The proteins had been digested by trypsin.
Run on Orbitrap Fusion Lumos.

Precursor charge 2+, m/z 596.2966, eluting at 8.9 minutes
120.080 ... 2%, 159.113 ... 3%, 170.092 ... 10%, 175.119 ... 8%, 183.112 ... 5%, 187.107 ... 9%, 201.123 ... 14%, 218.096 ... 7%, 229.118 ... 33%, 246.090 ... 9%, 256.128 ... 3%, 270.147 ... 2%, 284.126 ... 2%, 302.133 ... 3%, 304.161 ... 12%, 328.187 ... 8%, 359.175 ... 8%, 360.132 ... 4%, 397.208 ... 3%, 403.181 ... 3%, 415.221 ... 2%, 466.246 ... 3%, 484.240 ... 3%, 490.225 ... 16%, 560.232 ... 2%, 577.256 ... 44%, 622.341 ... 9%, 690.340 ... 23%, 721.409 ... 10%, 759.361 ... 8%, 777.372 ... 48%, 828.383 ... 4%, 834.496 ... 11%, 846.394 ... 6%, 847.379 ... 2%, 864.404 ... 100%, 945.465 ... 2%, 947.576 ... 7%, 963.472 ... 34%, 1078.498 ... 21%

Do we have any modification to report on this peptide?
The answer is no.

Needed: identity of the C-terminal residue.
It is arginine (R).

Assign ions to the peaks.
[(175.119, "y1 +R"), (304.161, "y2 +E"), (490.225, "y4 +GE"), (577.256, "y5 +S"), (690.340, "y6 +L"), (777.372, "y7 +S"), (864.404, "y8 +S"), (963.472, "y9 +V"), (1078.498, "y10 +D"), (229.118, "b2 +LD"), (328.187, "b3 +V"), (415.221, "b4 +S"), (560.232, "y5-NH3"), (759.361, "y7-H2O"), (846.394, "y8-H2O"), (847.379, "y8-NH3"), (945.465, "y9-H2O"), (397.208, "b4-H2O"), (484.240, "b5-H2O"), (201.123, "a2"), (159.113, "internal VS-CO"), (187.107, "internal VS"), (284.126, "internal DVS-H2O"), (302.133, "internal DVS")]

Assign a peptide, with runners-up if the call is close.
LDVSSLSGEER [0.99]

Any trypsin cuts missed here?
None.

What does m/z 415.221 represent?
The peak at m/z 415.221 belongs to b4, i.e. the first 4 residues (LDVS), charge 1+.